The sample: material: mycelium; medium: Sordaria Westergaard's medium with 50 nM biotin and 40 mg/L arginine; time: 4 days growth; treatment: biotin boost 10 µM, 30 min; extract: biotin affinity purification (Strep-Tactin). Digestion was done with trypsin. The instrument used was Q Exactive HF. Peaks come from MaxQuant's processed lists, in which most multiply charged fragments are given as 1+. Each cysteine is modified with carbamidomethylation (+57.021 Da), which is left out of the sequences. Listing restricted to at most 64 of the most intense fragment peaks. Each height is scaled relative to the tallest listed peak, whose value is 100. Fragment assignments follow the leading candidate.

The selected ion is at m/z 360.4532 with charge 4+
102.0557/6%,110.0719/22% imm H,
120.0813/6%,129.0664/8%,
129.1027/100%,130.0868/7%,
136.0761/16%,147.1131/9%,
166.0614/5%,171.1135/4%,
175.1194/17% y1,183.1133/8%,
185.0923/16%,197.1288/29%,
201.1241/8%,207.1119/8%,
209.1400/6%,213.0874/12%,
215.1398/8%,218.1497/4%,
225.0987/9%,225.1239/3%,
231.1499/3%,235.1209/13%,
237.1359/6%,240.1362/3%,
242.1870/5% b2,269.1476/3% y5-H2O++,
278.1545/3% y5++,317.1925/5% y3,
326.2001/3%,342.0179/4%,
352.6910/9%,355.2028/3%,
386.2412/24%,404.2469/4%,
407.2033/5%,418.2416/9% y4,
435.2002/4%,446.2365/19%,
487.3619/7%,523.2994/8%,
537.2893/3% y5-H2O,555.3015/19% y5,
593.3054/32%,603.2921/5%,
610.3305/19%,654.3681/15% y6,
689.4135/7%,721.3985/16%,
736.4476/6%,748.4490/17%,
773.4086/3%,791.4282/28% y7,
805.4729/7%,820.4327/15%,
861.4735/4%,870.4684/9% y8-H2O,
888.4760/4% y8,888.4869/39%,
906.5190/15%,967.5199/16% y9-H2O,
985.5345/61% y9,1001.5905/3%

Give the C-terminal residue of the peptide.
Arginine (R).

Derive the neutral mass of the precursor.
The expression (m/z − 1.00728) × 4 evaluates to 1437.784 Da.

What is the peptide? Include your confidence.
LKPDPPHVHTAAR (confidence 0.99)

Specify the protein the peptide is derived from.
Pyruvate decarboxylase (SMACR_03633, A0A8S9A2M8), residues 197 to 209.

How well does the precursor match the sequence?
theoretical_mz=360.4533; error=-0.3 ppm.

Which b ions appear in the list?
b2.